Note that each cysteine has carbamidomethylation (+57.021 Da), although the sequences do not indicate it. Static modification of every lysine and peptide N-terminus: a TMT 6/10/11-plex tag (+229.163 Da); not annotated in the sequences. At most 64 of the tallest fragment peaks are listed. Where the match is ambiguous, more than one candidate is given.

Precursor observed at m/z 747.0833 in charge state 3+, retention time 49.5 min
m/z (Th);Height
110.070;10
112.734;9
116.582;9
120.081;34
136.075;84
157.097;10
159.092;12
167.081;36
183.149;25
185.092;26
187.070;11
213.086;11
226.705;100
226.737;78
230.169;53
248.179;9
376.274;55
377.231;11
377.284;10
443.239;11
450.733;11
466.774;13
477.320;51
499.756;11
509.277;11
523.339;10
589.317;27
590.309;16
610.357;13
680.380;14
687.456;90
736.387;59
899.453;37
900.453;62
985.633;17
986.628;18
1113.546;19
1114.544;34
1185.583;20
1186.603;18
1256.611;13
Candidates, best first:
  FPDFYVDAAPSLPITK [high]
Precursor mass error: -2.7 ppm | Cleavages seen: 8 of 15 | Order taken from the database: P2-D3, V6-D7, A8-L12, P13-I14
Fragment ions:
y1: 376.274
y2: 477.320
y4: 687.456
b1: 377.231
b3: 589.317
b4: 736.387
b5: 899.453
b7: 1113.546
int(PS-CO): 157.097
int(PS-H2O): 167.081
int(PS): 185.092
int(DA): 187.070
int(PD): 213.086
immonium F: 120.081
immonium Y: 136.075
whole tag: 230.169
y1 13C: 377.284

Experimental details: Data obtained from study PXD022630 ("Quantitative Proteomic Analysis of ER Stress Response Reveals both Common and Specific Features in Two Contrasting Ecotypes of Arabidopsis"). The sample was taken from Arabidopsis thaliana. Conditions of this sample: material: whole seedlings. The peptides come from proteins digested with trypsin. Precursors were fragmented using HCD; instrument: Q Exactive.